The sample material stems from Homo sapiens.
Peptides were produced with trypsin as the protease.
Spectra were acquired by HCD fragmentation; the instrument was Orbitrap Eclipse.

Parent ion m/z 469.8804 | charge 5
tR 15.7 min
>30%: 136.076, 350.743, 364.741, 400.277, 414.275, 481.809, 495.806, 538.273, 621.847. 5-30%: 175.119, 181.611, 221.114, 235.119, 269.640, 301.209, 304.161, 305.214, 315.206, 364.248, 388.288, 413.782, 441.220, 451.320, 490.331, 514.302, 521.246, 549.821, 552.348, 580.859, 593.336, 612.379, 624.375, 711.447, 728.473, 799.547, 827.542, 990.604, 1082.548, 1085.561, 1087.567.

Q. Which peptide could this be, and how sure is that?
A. (+304.21)-RPAVVYIGSAGK(+304.21)PHER
Est. probability: 99%

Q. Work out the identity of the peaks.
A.
175.119 → y1
304.161 → y2
441.220 → y3
221.114 → y3++
538.273 → y4
269.640 → y4++
514.302 → y6++
549.821 → y7++
593.336 → y8++
621.847 → y9++
315.206 → b3++
728.473 → b4
364.741 → b4++
827.542 → b5
414.275 → b5++
990.604 → b6
495.806 → b6++
552.348 → b7++
580.859 → b8++
624.375 → b9++
521.246 → y4-NH3
612.379 → b3-NH3
711.447 → b4-NH3
799.547 → a5
235.119 → internal PH
490.331 → internal GK(+304.21)
136.076 → immonium Y
305.214 → cleaved tag